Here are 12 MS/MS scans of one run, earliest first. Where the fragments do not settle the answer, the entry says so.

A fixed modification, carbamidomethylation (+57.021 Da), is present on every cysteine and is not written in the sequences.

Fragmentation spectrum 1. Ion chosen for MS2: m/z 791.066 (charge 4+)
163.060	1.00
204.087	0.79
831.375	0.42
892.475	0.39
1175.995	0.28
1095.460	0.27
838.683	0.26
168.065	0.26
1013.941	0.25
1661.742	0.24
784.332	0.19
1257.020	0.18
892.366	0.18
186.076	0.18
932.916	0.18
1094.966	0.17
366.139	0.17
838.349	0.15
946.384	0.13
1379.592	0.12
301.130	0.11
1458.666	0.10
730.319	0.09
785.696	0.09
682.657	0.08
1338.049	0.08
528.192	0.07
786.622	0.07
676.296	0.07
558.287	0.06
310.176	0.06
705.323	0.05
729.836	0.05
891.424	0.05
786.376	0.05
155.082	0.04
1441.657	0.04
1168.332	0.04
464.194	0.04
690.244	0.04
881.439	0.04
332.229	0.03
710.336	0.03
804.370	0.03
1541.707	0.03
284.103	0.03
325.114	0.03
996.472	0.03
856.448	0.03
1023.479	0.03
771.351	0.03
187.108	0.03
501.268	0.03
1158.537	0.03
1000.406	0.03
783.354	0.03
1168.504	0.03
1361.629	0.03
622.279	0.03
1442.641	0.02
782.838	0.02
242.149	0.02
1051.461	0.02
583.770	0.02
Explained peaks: y3 +GKK = 332.23 | y8 = 881.44 | y10 +YN = 1158.54 | b2 +YH = 301.13 | b3 +Y = 464.19 | y5-H2O = 558.29 | ox HexNAc-2H2O = 168.07 | ox HexNAc-H2O = 186.08 | ox HexNAc = 204.09 | ox HexHexNAc = 366.14 | ox Hex2HexNAc = 528.19 | Y2³⁺ = 622.28 | Y3³⁺ = 676.30 | Y0²⁺ = 729.84 | Y4³⁺ = 730.32 | Y5³⁺ = 784.33 | Y1²⁺ = 831.38 | Y2²⁺ = 932.92 | Y3²⁺ = 1013.94 | Y4²⁺ = 1094.97 | Y5²⁺ = 1176.00 | Y0 = 1458.67 | Y1 = 1661.74 | Y4²⁺+i = 1095.46
ID: YHYN[+1702.5813]GTFEDGKK - 90%
Modified residues: an N-glycan of composition HexNAc2Hex8 on N4 | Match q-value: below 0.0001

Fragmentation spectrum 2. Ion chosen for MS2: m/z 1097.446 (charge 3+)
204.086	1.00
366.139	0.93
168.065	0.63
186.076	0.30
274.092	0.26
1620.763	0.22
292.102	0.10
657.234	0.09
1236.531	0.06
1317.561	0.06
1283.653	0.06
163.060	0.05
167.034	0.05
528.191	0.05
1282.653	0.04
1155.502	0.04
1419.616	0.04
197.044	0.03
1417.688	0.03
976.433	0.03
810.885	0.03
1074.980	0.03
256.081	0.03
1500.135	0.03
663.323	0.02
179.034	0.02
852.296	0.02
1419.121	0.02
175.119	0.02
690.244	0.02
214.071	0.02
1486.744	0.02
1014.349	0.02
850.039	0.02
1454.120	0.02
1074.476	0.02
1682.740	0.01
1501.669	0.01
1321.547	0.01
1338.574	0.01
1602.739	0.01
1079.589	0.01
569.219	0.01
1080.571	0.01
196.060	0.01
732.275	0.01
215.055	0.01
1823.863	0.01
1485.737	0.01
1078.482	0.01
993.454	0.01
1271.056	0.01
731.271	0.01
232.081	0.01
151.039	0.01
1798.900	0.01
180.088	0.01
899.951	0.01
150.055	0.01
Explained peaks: none
ID: unknown

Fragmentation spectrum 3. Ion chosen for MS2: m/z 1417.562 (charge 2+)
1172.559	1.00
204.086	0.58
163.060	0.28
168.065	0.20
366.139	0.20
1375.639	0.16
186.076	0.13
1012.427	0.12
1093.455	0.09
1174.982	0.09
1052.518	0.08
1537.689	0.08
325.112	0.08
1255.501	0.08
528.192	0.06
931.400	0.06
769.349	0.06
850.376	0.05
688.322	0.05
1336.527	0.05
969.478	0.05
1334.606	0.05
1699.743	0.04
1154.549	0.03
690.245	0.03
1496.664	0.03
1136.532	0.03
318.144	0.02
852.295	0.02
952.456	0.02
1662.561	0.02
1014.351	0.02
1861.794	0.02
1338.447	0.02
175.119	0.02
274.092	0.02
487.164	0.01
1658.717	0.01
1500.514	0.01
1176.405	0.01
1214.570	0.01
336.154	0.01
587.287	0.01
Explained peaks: y1 +R = 175.12 | b3 +STF = 336.15 | b3-H2O = 318.14 | ox HexNAc-2H2O = 168.07 | ox HexNAc-H2O = 186.08 | ox HexNAc = 204.09 | ox HexHexNAc = 366.14 | ox Hex2HexNAc = 528.19 | Y2²⁺ = 688.32 | Y3²⁺ = 769.35 | Y4²⁺ = 850.38 | Y5²⁺ = 931.40 | Y0 = 969.48 | Y1 = 1172.56 | Y2 = 1375.64 | Y3 = 1537.69 | Y4 = 1699.74 | Y5 = 1861.79
ID: STFIN[+1864.6342]MTR - 90%
Modified residues: an N-glycan of composition HexNAc2Hex9 on N5 | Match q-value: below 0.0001

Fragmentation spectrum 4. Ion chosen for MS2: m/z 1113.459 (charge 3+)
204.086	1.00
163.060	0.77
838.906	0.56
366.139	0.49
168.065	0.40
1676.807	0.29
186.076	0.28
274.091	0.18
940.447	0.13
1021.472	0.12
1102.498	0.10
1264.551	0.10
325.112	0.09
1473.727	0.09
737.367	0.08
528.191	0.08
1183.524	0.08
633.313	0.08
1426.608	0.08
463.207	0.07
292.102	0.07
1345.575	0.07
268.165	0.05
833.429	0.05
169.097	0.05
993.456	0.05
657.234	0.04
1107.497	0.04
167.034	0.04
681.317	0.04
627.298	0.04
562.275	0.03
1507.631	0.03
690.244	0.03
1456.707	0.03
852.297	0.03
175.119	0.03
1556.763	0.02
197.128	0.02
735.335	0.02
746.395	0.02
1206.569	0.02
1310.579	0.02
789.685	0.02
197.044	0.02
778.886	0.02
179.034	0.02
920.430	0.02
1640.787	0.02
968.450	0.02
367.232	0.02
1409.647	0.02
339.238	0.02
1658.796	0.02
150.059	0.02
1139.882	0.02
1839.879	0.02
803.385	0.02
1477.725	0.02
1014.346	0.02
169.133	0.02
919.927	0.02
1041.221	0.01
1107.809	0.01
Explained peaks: y1 +R = 175.12 | y3 +CQ = 463.21 | y4 +V = 562.28 | y5 +A = 633.31 | y6 +I = 746.40 | y7 +S = 833.43 | y8 +C = 993.46 | y9 +N = 1107.50 | y10 +V = 1206.57 | b2 +AP = 169.10 | b3 +V = 268.17 | b4 +V = 367.23 | a4 = 339.24 | ox HexNAc-2H2O = 168.07 | ox HexNAc-H2O = 186.08 | ox HexNAc = 204.09 | ox HexHexNAc = 366.14 | ox Hex2HexNAc = 528.19 | Y2³⁺ = 627.30 | Y3³⁺ = 681.32 | Y4³⁺ = 735.34 | Y0²⁺ = 737.37 | Y1²⁺ = 838.91 | Y2²⁺ = 940.45 | Y3²⁺ = 1021.47 | Y4²⁺ = 1102.50 | Y5²⁺ = 1183.52 | Y0 = 1473.73 | Y1 = 1676.81 | internal PV-CO = 169.13 | internal PV = 197.13
ID: APVVNCSIAVCQR with an N-glycan of about 1865 Da, composition not settled - 90%

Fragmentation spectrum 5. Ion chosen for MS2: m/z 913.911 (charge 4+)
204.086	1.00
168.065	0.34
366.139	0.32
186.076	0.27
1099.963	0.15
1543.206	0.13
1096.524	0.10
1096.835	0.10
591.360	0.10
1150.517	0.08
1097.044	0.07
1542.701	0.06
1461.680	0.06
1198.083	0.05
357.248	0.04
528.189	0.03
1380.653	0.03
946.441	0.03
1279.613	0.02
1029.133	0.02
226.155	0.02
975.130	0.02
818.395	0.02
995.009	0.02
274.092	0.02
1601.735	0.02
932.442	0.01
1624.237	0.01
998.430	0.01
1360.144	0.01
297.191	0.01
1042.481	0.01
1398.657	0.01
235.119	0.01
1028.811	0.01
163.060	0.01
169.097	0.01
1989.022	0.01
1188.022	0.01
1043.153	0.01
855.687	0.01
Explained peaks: y3 +PIK = 357.25 | y5 +PH = 591.36 | b2 +AP = 169.10 | b3 +K = 297.19 | b13 = 1398.66 | b13-H2O = 1380.65 | ox HexNAc-2H2O = 168.07 | ox HexNAc-H2O = 186.08 | ox HexNAc = 204.09 | ox HexHexNAc = 366.14 | ox Hex2HexNAc = 528.19 | Y0²⁺ = 995.01 | Y2²⁺ = 1198.08 | Y4²⁺ = 1360.14 | Y0 = 1989.02 | internal PK = 226.16 | internal PH = 235.12
ID: APKPVEMVEN[+1663.6082]STDPHPIK - 90%
Modified residues: an N-glycan of composition HexNAc5Hex4 on N10 | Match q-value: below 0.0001

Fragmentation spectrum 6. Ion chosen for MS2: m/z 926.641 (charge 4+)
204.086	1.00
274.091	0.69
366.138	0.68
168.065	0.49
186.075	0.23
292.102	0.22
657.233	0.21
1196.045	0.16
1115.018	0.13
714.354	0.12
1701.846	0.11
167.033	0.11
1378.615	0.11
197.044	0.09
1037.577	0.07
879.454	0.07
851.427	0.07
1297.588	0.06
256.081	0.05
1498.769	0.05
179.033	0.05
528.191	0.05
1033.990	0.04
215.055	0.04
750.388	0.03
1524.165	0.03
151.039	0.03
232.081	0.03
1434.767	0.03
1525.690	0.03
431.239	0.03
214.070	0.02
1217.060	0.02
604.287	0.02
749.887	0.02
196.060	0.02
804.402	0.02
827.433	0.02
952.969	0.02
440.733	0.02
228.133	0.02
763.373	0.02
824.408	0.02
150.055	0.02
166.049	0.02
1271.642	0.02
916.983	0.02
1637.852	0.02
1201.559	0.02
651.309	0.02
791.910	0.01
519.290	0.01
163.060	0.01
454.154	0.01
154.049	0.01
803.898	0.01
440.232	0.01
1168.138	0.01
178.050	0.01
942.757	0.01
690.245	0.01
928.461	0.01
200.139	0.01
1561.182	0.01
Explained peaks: y3 +FHK = 431.24 | y6 +PAD = 714.35 | y7 +L = 827.43 | y9 +PL = 1037.58 | y9²⁺ = 519.29 | y11 +SM[+15.9949] = 1271.64 | b2 +NL = 228.13 | a2 = 200.14 | ox HexNAc-2H2O = 168.07 | ox HexNAc-H2O = 186.08 | ox HexNAc = 204.09 | ox NeuAc-H2O = 274.09 | ox NeuAc = 292.10 | ox HexHexNAc = 366.14 | ox Hex2HexNAc = 528.19 | ox HexHexNAcNeuAc = 657.23 | Y0²⁺ = 749.89 | Y1²⁺ = 851.43 | Y2²⁺ = 952.97 | Y3²⁺ = 1033.99 | Y4²⁺ = 1115.02 | Y5²⁺ = 1196.05 | Y0 = 1498.77 | Y1 = 1701.85 | Y0²⁺+i = 750.39
ID: N[+2204.7724]LSM[+15.9949]PLLPADFHK - 90%
Modified residues: an N-glycan of composition HexNAc4Hex5NeuAc2 on N1 and oxidation on M4 | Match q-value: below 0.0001

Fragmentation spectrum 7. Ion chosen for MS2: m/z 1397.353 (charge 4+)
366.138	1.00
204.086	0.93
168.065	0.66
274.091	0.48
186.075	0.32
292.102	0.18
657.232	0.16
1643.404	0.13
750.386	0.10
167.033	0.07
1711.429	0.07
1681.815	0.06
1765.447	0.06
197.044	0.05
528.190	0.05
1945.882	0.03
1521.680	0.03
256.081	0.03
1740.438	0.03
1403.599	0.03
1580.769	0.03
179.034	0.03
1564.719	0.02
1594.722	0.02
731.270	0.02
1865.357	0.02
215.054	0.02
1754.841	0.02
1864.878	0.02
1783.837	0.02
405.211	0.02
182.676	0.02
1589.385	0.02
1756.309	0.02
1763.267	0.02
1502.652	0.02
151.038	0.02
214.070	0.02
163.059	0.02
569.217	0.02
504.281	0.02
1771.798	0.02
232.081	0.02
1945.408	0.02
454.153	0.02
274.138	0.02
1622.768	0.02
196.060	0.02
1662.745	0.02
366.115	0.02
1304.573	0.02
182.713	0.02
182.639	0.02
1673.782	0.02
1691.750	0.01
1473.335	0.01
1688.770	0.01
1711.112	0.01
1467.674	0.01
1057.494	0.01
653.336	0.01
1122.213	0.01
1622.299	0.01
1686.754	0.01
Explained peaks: y6 = 653.34 | y7 +P = 750.39 | y9 +FC = 1057.49 | y13 = 1403.60 | y14 +V = 1502.65 | y16 +SV = 1688.77 | b3 +YIQ = 405.21 | b4 +V = 504.28 | y17-H2O = 1783.84 | ox HexNAc-2H2O = 168.07 | ox HexNAc-H2O = 186.08 | ox HexNAc = 204.09 | ox NeuAc-H2O = 274.09 | ox NeuAc = 292.10 | ox HexHexNAc = 366.14 | ox Hex2HexNAc = 528.19 | ox HexHexNAcNeuAc = 657.23 | Y1²⁺ = 1681.82 | Y1+Fuc²⁺ = 1754.84 | Y4²⁺ = 1945.41
ID: YIQVVYLHNNN[+2424.8671]ISVVGSSDFCPPGHNTK selected as M+2 - 90%
Modified residues: an N-glycan of composition HexNAc5Hex6Fuc1NeuAc1 on N11 | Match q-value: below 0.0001

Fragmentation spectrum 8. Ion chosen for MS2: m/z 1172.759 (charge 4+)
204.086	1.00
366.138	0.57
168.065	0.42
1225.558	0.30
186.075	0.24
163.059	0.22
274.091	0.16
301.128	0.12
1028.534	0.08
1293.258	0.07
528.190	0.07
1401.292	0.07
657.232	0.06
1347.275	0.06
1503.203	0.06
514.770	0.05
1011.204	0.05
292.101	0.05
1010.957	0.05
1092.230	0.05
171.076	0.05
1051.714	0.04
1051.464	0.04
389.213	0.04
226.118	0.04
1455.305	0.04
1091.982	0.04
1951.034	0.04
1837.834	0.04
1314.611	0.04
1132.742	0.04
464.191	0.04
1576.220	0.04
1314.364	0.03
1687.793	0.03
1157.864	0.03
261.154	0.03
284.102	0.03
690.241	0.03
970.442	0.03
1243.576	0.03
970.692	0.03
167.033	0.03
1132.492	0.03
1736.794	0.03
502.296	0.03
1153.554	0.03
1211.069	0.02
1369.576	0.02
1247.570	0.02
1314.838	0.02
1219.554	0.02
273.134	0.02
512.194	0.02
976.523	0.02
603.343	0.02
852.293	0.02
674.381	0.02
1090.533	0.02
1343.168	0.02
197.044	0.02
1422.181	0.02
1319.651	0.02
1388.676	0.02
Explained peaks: y2 +NK = 261.15 | y4 +GA = 389.21 | y5 +L = 502.30 | y6 +T = 603.34 | y7 +A = 674.38 | y10 +PQE = 1028.53 | y10²⁺ = 514.77 | y13 +YGA = 1319.65 | y22²⁺ = 1153.55 | y23²⁺ +D = 1211.07 | b2 +YH = 301.13 | b3 +Y = 464.19 | b8 = 1051.46 | a2 = 273.13 | ox HexNAc-2H2O = 168.07 | ox HexNAc-H2O = 186.08 | ox HexNAc = 204.09 | ox HexHexNAc = 366.14 | ox Hex2HexNAc = 528.19 | Y0³⁺ = 1157.86 | Y1³⁺ = 1225.56 | Y2³⁺ = 1293.26 | Y3³⁺ = 1347.28 | Y4³⁺ = 1401.29 | Y5³⁺ = 1455.31 | Y1²⁺ = 1837.83 | internal PQ = 226.12
ID: YHYNCSLLDGTQLFTSHDYGAPQEATLGANK carrying about 1216 Da of N-glycan of unsettled composition - 90%

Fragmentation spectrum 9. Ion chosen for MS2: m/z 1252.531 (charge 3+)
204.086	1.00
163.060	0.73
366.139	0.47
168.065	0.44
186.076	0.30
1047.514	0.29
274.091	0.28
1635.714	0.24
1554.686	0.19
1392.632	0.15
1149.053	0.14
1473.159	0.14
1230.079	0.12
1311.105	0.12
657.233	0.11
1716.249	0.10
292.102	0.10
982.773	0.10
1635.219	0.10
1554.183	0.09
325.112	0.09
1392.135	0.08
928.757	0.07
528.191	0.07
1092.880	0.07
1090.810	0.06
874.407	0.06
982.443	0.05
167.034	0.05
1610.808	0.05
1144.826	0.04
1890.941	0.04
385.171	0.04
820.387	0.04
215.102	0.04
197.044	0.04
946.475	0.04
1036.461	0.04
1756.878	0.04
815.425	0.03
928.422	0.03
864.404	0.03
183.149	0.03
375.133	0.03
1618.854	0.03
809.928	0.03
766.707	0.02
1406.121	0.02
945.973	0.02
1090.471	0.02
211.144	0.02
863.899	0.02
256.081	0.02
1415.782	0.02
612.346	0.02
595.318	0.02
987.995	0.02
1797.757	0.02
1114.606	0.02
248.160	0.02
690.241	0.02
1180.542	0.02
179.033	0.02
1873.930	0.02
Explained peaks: y2 +TK = 248.16 | y5 +HNL = 612.35 | y12 = 1415.78 | b2 +VD = 215.10 | b3 +C = 375.13 | b10 = 1180.54 | y5-NH3 = 595.32 | b15-NH3²⁺ = 864.40 | ox HexNAc-2H2O = 168.07 | ox HexNAc-H2O = 186.08 | ox HexNAc = 204.09 | ox HexHexNAc = 366.14 | ox Hex2HexNAc = 528.19 | Y3³⁺ = 820.39 | Y4³⁺ = 874.41 | Y5³⁺ = 928.42 | Y0²⁺ = 945.97 | Y1²⁺ = 1047.51 | Y2²⁺ = 1149.05 | Y3²⁺ = 1230.08 | Y4²⁺ = 1311.11 | Y5²⁺ = 1392.14 | Y0 = 1890.94 | internal PL-CO = 183.15 | internal PL = 211.14 | Y5³⁺+i = 928.76 | Y0²⁺+i = 946.48 | Y5²⁺+i = 1392.63
ID: VDCTPLMYSLVHNLTK, glycosylated (about 1865 Da of glycan, composition uncertain) - 90%

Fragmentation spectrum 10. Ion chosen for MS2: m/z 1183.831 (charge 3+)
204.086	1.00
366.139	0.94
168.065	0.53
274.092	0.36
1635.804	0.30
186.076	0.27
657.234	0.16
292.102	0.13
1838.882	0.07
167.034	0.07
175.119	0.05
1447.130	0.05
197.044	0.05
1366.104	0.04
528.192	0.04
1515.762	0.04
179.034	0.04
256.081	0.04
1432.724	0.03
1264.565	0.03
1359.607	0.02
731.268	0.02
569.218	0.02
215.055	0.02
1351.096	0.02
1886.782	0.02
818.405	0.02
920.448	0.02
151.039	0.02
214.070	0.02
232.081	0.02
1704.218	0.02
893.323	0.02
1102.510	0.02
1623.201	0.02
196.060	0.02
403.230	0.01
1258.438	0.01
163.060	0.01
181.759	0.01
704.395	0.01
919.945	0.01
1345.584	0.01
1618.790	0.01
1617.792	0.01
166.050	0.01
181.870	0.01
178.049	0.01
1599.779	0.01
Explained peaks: y1 +R = 175.12 | y3 +LD = 403.23 | y6 +TSI = 704.40 | ox HexNAc-2H2O = 168.07 | ox HexNAc-H2O = 186.08 | ox HexNAc = 204.09 | ox NeuAc-H2O = 274.09 | ox NeuAc = 292.10 | ox HexHexNAc = 366.14 | ox Hex2HexNAc = 528.19 | ox HexHexNAcNeuAc = 657.23 | Y1²⁺ = 818.41 | Y2²⁺ = 919.95 | Y0 = 1432.72 | Y1 = 1635.80 | Y2 = 1838.88 | Y2²⁺+i = 920.45
ID: DTGELN[+2116.7564]VTSILDR - 90%
Modified residues: an N-glycan of composition HexNAc5Hex5NeuAc1 on N6 | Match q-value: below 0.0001

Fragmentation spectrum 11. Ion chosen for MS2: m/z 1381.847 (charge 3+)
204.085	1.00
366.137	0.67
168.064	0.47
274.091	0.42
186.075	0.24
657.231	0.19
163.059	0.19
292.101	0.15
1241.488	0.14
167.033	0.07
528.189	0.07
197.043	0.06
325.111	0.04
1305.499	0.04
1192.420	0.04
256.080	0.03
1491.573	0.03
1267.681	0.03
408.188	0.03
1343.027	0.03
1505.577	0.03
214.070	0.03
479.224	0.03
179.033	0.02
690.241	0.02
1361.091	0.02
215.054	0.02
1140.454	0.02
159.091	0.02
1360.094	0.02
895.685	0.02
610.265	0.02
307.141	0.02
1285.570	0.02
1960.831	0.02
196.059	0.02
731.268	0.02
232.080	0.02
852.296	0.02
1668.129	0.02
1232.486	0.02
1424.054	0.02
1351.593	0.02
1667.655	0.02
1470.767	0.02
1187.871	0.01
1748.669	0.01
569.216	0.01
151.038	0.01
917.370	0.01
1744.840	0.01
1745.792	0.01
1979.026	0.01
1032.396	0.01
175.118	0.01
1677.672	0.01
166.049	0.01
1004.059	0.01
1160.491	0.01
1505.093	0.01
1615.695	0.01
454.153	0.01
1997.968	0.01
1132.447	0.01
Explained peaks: y2 +CK = 307.14 | y3 +T = 408.19 | y4 +A = 479.22 | y5 +M = 610.27 | y7 +CF = 917.37 | y8 +D = 1032.40 | y9 +C = 1192.42 | y10 +L = 1305.50 | y11 +W = 1491.57 | y12 +W = 1677.67 | ox HexNAc-2H2O = 168.06 | ox HexNAc-H2O = 186.08 | ox HexNAc = 204.09 | ox HexHexNAc = 366.14 | ox Hex2HexNAc = 528.19 | Y2³⁺ = 895.69 | Y1²⁺ = 1241.49 | Y2²⁺ = 1343.03 | Y3²⁺ = 1424.05 | Y4²⁺ = 1505.09 | immonium W = 159.09
ID: QENETWWLCDCFMATCK with an N-glycan of about 1865 Da, composition not settled - 90%

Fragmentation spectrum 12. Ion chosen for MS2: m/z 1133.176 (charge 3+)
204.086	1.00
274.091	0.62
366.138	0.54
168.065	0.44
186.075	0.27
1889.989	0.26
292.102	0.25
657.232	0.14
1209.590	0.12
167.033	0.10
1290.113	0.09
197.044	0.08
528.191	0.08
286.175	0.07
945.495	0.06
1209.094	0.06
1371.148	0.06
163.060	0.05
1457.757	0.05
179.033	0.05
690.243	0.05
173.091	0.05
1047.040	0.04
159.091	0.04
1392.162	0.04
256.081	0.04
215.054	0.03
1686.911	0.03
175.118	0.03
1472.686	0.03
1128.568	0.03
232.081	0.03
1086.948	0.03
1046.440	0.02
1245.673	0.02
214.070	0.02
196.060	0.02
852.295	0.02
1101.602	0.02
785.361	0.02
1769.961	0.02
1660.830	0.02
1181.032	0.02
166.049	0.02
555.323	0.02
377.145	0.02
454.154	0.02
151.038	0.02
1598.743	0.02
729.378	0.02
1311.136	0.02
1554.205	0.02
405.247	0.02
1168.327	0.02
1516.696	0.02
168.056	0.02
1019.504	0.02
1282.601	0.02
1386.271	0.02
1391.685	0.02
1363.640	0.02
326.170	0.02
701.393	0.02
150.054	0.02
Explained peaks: y1 +R = 175.12 | b2 +TA = 173.09 | b3 +L = 286.18 | ox HexNAc-2H2O = 168.07 | ox HexNAc-H2O = 186.08 | ox HexNAc = 204.09 | ox NeuAc-H2O = 274.09 | ox NeuAc = 292.10 | ox HexHexNAc = 366.14 | ox Hex2HexNAc = 528.19 | ox HexHexNAcNeuAc = 657.23 | Y1²⁺ = 945.50 | Y2²⁺ = 1047.04 | Y4²⁺ = 1209.09 | Y5²⁺ = 1290.11 | Y0 = 1686.91 | Y1 = 1889.99 | internal PDL = 326.17 | Y4²⁺+i = 1209.59
ID: TALFPDLLAQGN[+1710.5977]ASLR - 90%
Modified residues: an N-glycan of composition HexNAc3Hex5NeuAc1 on N12 | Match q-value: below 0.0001

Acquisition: Protease: trypsin. The fragments were produced by HCD.